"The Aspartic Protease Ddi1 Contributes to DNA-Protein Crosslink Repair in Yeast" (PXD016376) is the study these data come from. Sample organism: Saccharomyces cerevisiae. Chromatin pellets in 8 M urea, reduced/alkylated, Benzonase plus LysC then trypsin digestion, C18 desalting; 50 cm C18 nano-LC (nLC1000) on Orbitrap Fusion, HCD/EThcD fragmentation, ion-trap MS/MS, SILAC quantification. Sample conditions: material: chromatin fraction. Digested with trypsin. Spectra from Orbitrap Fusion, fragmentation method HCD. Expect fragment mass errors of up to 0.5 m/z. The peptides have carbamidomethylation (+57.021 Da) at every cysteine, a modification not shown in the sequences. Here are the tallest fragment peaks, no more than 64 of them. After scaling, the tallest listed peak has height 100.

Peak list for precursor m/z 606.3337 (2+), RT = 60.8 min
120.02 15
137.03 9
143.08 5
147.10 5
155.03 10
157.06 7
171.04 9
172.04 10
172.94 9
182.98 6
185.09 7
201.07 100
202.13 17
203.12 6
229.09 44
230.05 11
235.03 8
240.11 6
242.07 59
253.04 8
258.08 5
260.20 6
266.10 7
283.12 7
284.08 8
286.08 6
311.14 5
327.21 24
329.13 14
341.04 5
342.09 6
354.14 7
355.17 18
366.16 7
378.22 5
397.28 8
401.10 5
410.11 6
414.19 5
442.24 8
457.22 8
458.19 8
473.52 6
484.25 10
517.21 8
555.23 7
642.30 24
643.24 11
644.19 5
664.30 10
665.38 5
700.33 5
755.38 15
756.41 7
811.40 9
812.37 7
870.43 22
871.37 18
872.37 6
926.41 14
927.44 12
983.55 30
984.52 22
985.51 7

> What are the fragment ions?
y1 +K[Label:13C(6)15N(2)] (155.03), y2 +E (284.08), y3 +L (397.28), y4 +S (484.25), y5 +A (555.23), y6 +S (642.30), y7 +I (755.38), y7^2 (378.22), y8 +D (870.43), y9 +L (983.55), b2 +DI (229.09), b3 +L (342.09), b4 +D (457.22), y1-H2O (137.03), y2-H2O (266.10), a2 (201.07), a7 (700.33), y6 isotope (643.24), y7 isotope (756.41), y9 isotope (984.52)

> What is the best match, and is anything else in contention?
* DILDISASLEK[Label:13C(6)15N(2)], confident, 99%

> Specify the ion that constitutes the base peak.
The m/z 201.07 peak is a2, meaning the first 2 residues (DI), charge 1+, minus CO.

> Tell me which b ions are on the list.
b2, b3 and b4.

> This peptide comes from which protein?
Protein FMP52, mitochondrial (FMP52, P40008), residues 218 to 228.